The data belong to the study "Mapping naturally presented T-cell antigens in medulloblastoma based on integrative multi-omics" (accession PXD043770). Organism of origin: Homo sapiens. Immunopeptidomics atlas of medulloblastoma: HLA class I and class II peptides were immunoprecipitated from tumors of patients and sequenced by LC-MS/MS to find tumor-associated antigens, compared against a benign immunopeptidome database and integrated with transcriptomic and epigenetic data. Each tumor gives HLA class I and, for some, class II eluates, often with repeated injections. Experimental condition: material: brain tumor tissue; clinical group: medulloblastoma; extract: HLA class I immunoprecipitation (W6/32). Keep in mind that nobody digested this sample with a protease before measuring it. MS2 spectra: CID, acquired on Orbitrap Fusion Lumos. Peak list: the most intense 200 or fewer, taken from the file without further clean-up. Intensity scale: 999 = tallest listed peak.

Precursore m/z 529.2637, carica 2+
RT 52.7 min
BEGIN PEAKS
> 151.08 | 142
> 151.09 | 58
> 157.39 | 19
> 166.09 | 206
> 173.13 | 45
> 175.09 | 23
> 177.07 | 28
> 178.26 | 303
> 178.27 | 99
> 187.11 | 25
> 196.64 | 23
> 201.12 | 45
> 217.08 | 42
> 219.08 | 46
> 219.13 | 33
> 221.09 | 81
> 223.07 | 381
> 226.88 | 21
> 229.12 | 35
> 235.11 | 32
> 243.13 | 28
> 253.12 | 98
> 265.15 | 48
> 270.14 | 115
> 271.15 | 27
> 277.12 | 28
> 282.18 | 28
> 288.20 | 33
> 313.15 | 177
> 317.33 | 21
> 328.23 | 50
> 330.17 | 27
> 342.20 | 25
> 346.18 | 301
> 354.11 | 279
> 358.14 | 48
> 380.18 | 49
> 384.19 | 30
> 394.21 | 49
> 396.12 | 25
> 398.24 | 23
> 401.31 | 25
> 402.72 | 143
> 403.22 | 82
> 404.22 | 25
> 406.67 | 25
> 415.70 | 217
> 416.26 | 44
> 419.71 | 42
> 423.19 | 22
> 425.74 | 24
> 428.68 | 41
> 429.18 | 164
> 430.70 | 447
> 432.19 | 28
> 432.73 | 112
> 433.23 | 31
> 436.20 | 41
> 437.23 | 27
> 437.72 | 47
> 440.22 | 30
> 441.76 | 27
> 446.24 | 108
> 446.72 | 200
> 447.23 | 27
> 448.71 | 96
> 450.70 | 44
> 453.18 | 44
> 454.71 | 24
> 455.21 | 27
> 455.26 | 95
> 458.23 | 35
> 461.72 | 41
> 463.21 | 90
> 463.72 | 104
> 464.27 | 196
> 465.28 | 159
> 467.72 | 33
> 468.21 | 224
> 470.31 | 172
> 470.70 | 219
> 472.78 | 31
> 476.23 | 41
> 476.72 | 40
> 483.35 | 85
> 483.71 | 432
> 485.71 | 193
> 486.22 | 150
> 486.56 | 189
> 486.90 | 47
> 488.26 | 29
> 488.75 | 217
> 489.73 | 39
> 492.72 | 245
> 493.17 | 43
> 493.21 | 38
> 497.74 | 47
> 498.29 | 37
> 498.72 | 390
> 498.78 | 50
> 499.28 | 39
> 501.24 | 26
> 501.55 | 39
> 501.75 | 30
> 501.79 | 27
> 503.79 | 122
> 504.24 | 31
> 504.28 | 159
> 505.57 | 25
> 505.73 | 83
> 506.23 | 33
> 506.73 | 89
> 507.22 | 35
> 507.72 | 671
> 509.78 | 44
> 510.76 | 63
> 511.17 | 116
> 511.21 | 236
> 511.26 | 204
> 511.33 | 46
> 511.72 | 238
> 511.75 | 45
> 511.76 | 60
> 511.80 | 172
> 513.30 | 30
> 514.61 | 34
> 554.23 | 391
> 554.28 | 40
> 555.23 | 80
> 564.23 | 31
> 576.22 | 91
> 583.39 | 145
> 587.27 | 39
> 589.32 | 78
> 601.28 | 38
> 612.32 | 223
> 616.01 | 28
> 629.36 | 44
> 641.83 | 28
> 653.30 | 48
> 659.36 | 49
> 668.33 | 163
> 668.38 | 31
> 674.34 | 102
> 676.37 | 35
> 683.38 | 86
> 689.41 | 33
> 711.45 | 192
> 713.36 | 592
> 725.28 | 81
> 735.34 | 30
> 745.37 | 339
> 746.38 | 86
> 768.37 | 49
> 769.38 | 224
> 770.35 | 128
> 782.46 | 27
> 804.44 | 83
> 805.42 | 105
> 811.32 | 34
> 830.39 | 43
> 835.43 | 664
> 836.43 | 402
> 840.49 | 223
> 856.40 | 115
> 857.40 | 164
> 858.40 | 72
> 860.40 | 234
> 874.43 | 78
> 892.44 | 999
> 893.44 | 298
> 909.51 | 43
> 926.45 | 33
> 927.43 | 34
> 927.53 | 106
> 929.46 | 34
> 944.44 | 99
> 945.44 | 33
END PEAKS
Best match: ISKTDEAFF
Reliability: probable
Could also be: n/a
Formula: C49H72N10O16 | Monoisotopic mass: 1056.5128 Da | Error: +0.1 ppm | Intensity explained: 16% | Cleavages seen: 5 of 8 | Protein: HEAT repeat-containing protein 1 (HEATR1, Q9H583) | Protein positions: 1971-1979 | Protein's organism: Homo sapiens | Measured neutral mass: 1056.513 Da | Residues whose order the peaks leave open: K3-E6
Explained peaks: y1 166.09; a2 173.13; b2 201.12; y2 313.15; y3 384.19; b8-H2O^2+ 437.72; b8^2+ 446.72; y8-H2O^2+ 463.72; b6 674.34; b7 745.37; b7 iso1 746.38; y7 857.40; y7 iso1 858.40; b8-H2O 874.43; b8 892.44; b8 iso1 893.44; y8 944.44; y8 iso1 945.44